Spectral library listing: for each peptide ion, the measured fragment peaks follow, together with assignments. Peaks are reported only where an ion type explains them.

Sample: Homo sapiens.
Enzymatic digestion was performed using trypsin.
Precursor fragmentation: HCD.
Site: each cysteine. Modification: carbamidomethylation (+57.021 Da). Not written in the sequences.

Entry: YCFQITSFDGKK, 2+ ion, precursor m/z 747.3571
> 120.081;0.215 imm(F)
> 129.102;0.657 y1-H2O
> 130.086;0.139 y1-NH3
> 136.076;1.000 imm(Y)
> 147.113;0.217 y1
> 186.124;0.169 int. GK
> 215.139;0.092 int. IT
> 242.150;0.087 int. QI
> 275.208;0.085 y2
> 276.134;0.274 int. FQ
> 280.111;0.239 int. CF-CO
> 296.106;0.201 a2
> 301.151;0.063 int. DGK
> 308.106;0.129 int. CF
> 324.101;0.659 b2
> 332.229;0.354 y3
> 389.219;0.098 int. FQI
> 436.164;0.237 int. CFQ
> 447.256;0.178 y4
> 471.168;0.151 b3
> 503.273;0.081 y9-H2O^2
> 594.325;0.110 y5
> 681.355;0.279 y6
> 782.403;0.704 y7
> 895.488;0.462 y8
> 1006.521;0.257 y9-NH3
> 1023.546;0.196 y9
> 1170.614;0.468 y10
Assignment confidence: almost certain

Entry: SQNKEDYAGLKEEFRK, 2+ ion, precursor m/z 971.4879
> 129.102;0.289 y1-H2O
> 199.072;0.092 b2-NH3
> 216.098;0.910 b2
> 243.145;0.511 int. NK
> 303.214;0.105 y2
> 313.115;0.124 b3-NH3
> 330.142;0.197 b3
> 354.178;0.094 int. NKE-H2O
> 372.188;0.131 int. NKE
> 373.173;0.075 int. KED
> 441.210;0.130 b4-NH3
> 450.282;0.537 y3
> 458.235;0.139 b4
> 487.215;0.141 int. NKED
> 569.269;0.152 b5-H2O
> 570.250;0.181 b5-NH3
> 579.326;0.285 y4
> 587.279;0.408 b5
> 685.279;0.105 b6-NH3
> 702.306;0.472 b6
> 708.369;0.376 y5
> 742.875;0.131 y12^2
> 806.921;0.287 y13^2
> 836.463;0.433 y6
> 855.430;0.157 y14-NH3^2
> 863.943;0.366 y14^2
> 865.371;0.143 b7
> 898.436;0.123 b15^2
> 898.932;0.198 b15^2 iso1
> 919.462;0.077 y15-NH3^2
> 936.400;0.100 b8
> 962.484;0.247 precursor-H2O^2
> 962.979;0.588 precursor-NH3^2
> 989.549;0.073 y8-NH3
> 1006.570;0.825 y8
> 1077.608;0.640 y9
> 1106.517;0.090 b10
> 1240.670;0.826 y10
> 1338.672;0.165 y11-NH3
> 1355.696;0.927 y11
> 1466.730;0.165 y12-H2O
> 1467.722;0.182 y12-NH3
> 1484.740;1.000 y12
> 1492.696;0.115 b13
> 1612.837;0.174 y13
> 1726.880;0.177 y14
Assignment confidence: almost certain

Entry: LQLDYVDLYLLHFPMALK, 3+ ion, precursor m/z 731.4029
> 101.071;0.033 imm(Q)
> 110.071;0.072 imm(H)
> 129.102;0.122 y1-H2O
> 130.086;0.115 y1-NH3
> 136.076;0.616 imm(Y)
> 147.113;0.211 y1
> 201.123;0.055 int. LD-CO
> 214.155;0.135 a2
> 225.123;0.386 b2-NH3
> 229.119;0.110 int. LD
> 235.144;0.076 int. YV-CO
> 242.150;1.000 b2
> 251.102;0.131 int. DY-CO
> 260.197;0.124 y2
> 263.139;0.037 int. YV
> 277.154;0.044 int. LY
> 279.097;0.140 int. DY
> 285.134;0.038 int. HF
> 300.137;0.065 int. PMA
> 328.186;0.033 int. VDL
> 331.234;0.086 y3
> 355.234;0.063 b3
> 357.177;0.036 int. QLD
> 378.165;0.146 int. DYV
> 392.181;0.250 int. LDY
> 413.221;0.040 int. PMAL
> 422.231;0.054 y7^2
> 491.249;0.062 int. LDYV
> 493.193;0.082 int. DYVD
> 505.265;0.055 int. DLYL
> 559.327;0.399 y5
> 616.846;0.044 y10^2
> 673.387;0.073 y11^2
> 706.395;0.221 y6
> 780.436;0.089 y13^2
> 843.454;0.256 y7
> 861.967;0.064 y14^2
> 862.468;0.074 y14^2 iso1
> 919.481;0.083 y15^2
> 919.983;0.104 y15^2 iso1
> 956.538;0.169 y8
> 976.023;0.133 y16^2
> 1031.541;0.034 y17-NH3^2
> 1069.622;0.153 y9
> 1232.685;0.134 y10
> 1345.770;0.047 y11
> 1460.797;0.097 y12
Assignment confidence: almost certain

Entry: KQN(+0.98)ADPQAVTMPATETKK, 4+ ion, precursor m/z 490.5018
> 129.102;0.354 y1-H2O
> 130.087;0.067 y1-NH3
> 141.102;0.067 int. PA-CO
> 143.118;0.160 int. AV-CO
> 147.112;0.082 y1
> 169.097;0.061 int. PA
> 171.113;0.117 int. AV
> 183.113;0.055 int. VT-H2O
> 201.123;0.090 int. VT
> 205.100;0.151 int. TM-CO
> 226.119;0.406 int. PQ
> 230.150;0.100 int. TK
> 233.095;0.065 int. TM
> 239.150;0.072 b2-H2O
> 240.134;0.067 b2-NH3
> 254.150;0.140 int. AVT-H2O
> 257.160;0.050 b2
> 272.160;0.181 int. AVT
> 297.157;0.095 int. PQA
> 372.188;0.062 b3
> 376.255;0.106 y3
> 378.716;0.140 y7-H2O^2
> 379.211;0.049 y7-NH3^2
> 387.721;0.464 y7^2
> 392.186;0.052 b7^2
> 426.201;0.054 b4-NH3
> 430.157;0.103 int. QN(+0.98)AD
> 443.225;0.132 b4
> 453.242;0.065 y8^2
> 497.274;0.079 int. PQAVT
> 500.236;0.064 int. PATET
> 503.768;0.049 y9^2
> 540.239;0.117 b5-H2O
> 558.252;0.905 b5
> 589.326;0.048 y5-NH3
> 606.346;0.244 y5
> 628.326;0.160 int. PATETK
> 677.382;0.147 y6
> 756.421;0.104 y7-H2O
> 774.435;1.000 y7
> 783.366;0.083 b7
> 854.406;0.059 b8
> 905.471;0.107 y8
> 1006.531;0.128 y9
Assignment confidence: highly likely